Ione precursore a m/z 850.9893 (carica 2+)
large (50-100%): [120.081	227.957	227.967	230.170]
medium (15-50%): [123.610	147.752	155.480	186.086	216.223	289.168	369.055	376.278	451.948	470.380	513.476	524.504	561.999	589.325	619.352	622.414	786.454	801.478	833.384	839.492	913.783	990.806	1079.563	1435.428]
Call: (tmt)-MLDVLYDVFK(tmt)
ID confidence: 0.90
PTMs: a TMT 6/10/11-plex tag on the N-terminus and a TMT 6/10/11-plex tag on K10
Elemental formula: C75[13C]8H131N13[15N]2O20S
Monoisotopic mass: 1699.9625 Da
Error: +0.9 ppm
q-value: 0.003
Measured neutral mass: 1699.964 Da
Residues the ladder does not order: M1-D3, V4-L5, Y6-D7, V8-F9
Peak labels:
m/z 120.081: imm F
m/z 230.170: whole tag
m/z 376.278: y1
m/z 589.325: b3
m/z 622.414: y3
m/z 801.478: b5
m/z 1079.563: b7

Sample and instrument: In terms of species, the sample is from Drosophila melanogaster. Experimental condition: material: embryos; time: 18-24 h after egg laying; extract: anti-HA immunoprecipitation; mixed conditions: BRWD3-HA IP and Oregon-R control IP, 3 replicates each. For digestion, trypsin was used. Note that the data were acquired on Orbitrap Fusion with HCD fragmentation.